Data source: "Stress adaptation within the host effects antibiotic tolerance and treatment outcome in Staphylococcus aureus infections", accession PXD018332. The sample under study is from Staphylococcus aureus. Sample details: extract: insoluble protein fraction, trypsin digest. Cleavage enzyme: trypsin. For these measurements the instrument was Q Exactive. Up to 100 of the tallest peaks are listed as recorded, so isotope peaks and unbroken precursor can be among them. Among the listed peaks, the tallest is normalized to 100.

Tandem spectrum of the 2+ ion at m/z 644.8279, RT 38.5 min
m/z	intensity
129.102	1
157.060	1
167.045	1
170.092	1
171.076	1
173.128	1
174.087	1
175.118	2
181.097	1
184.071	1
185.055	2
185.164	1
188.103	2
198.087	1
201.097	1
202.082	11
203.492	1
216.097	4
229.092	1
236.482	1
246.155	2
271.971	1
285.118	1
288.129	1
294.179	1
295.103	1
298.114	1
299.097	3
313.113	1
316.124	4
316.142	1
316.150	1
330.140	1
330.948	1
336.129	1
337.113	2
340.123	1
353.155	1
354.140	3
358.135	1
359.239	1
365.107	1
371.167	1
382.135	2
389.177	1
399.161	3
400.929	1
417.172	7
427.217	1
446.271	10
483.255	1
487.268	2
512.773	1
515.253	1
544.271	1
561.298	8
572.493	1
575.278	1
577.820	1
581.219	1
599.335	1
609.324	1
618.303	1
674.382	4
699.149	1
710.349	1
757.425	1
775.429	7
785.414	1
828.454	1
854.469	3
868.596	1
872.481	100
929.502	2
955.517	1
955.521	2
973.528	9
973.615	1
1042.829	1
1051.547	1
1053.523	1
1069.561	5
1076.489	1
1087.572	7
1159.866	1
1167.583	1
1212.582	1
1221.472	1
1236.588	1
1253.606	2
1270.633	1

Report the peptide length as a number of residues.
Residues: 12.

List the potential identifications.
SNNTPTLDSLAR
Est. probability: 99%

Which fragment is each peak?
175.118 (y1) | 246.155 (y2) | 359.239 (y3) | 446.271 (y4) | 561.298 (y5) | 674.382 (y6) | 775.429 (y7) | 872.481 (y8) | 973.528 (y9) | 487.268 (y9^2) | 1087.572 (y10) | 202.082 (b2) | 316.124 (b3) | 417.172 (b4) | 544.271 (y5-NH3) | 757.425 (y7-H2O) | 854.469 (y8-H2O) | 955.521 (y9-H2O) | 1069.561 (y10-H2O) | 184.071 (b2-H2O) | 185.055 (b2-NH3) | 298.114 (b3-H2O) | 299.097 (b3-NH3) | 399.161 (b4-H2O) | 710.349 (b7-H2O) | 174.087 (a2) | 288.129 (a3) | 389.177 (a4) | 188.103 (int NT-CO) | 198.087 (int NT-H2O) | 201.097 (int NN-CO) | 216.097 (int NT) | 229.092 (int NN) | 316.150 (int LDS) | 330.140 (int NNT) | 427.217 (int PTLD)